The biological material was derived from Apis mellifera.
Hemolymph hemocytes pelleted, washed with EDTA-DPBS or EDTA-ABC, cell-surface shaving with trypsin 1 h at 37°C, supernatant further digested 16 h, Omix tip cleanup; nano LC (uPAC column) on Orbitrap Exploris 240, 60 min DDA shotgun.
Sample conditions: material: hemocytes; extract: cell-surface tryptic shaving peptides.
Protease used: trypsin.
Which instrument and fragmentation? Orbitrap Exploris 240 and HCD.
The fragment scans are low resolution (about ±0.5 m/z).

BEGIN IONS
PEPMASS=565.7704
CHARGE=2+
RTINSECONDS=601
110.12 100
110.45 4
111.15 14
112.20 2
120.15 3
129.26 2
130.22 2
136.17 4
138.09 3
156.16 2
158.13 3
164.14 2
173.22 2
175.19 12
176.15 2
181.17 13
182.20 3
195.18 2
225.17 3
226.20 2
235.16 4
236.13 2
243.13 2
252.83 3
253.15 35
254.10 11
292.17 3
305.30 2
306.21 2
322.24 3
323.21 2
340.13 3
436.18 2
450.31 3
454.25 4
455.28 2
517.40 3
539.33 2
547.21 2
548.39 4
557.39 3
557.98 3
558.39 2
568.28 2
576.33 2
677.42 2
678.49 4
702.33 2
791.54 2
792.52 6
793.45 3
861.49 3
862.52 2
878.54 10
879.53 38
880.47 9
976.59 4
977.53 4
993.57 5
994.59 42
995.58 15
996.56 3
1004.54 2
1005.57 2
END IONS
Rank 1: HDSNLNQFR - firm
Formula: C47H71N17O16 | Mass error: -0.2 ppm | Cleavages seen: 6 of 8 | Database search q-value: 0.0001 | Measured neutral mass: 1129.526 Da
Fragment matches: imm(F) = 120.15; y1-NH3+ = 158.13; y1+ = 175.19; a2+ = 225.17; b2-H2O+ = 235.16; b2+ = 253.15; b3+ = 340.13; y3+ = 450.31; b4+ = 454.25; b7-NH3+ = 792.52; b7-NH3+ M+1 = 793.45; y7-NH3+ = 861.49; y7+ = 878.54; y8-NH3+ = 976.59; y8+ = 993.57